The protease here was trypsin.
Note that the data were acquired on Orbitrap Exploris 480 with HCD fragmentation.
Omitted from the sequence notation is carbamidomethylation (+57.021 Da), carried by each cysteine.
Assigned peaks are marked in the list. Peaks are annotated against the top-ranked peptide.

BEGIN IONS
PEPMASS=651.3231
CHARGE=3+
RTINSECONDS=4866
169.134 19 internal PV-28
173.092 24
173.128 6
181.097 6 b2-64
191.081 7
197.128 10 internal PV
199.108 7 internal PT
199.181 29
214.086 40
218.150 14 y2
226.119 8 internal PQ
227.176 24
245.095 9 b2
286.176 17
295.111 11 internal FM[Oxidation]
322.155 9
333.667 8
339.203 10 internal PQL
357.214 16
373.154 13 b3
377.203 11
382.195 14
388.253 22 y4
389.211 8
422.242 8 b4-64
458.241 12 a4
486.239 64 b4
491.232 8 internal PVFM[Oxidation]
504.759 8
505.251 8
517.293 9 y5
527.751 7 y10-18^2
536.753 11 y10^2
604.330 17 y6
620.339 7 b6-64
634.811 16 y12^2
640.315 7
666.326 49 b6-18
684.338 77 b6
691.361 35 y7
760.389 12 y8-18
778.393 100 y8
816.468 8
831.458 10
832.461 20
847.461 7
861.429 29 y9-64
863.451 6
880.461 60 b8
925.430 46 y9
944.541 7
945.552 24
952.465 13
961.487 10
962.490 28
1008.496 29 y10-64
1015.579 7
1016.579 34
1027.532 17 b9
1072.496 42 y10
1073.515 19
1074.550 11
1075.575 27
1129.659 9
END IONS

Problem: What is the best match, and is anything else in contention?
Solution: M[Oxidation]PQLPTPVFM[Oxidation]SSSEGLAK (confident, 99%)
Probably mixed in: TAIAIDTIINQK/2 at m/z 650.88, with b2 173.092, b3 286.176, b4 357.214, y3 389.211, y7 831.458, y8 944.541, y9 1015.579